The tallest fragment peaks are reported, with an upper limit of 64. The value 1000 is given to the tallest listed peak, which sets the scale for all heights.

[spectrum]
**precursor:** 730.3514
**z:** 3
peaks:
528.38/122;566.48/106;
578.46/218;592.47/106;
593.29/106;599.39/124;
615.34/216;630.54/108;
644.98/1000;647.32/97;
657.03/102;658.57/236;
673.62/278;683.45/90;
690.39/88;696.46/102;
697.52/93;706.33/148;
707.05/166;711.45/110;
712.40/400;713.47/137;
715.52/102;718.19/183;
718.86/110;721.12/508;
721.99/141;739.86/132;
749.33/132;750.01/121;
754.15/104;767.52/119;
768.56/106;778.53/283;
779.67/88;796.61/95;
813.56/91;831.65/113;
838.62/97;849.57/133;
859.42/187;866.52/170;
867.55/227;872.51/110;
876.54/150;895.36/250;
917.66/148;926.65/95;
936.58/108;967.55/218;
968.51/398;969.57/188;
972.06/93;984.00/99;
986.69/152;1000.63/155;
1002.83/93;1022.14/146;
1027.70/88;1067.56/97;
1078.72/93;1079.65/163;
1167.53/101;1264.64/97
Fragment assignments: 528.38 y5; 615.34 y6 +S; 778.53 y7 +Y; 1002.83 y18^2; 876.54 b8; 1264.64 b12; 706.33 b13^2 +F; 831.65 b15^2 +YS; 986.69 b18^2 +NPV; 1022.14 b19^2 +A; 779.67 y7 13C
Hits:
- ANTLYEAIDASDFYSNPVAK - 99%
Mods: none
Elemental formula: C98H145N23O34
Calculated mass: 2188.0324 Da
Bonds covered: 8 of 19
Measured neutral mass: 2188.032 Da

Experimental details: The study's record names Bathymodiolus thermophilus and Bathymodiolus azoricus. Recorded for this sample: material: gill tissue. The digesting enzyme was trypsin. MS2 resolution: low (0.5 m/z tolerance).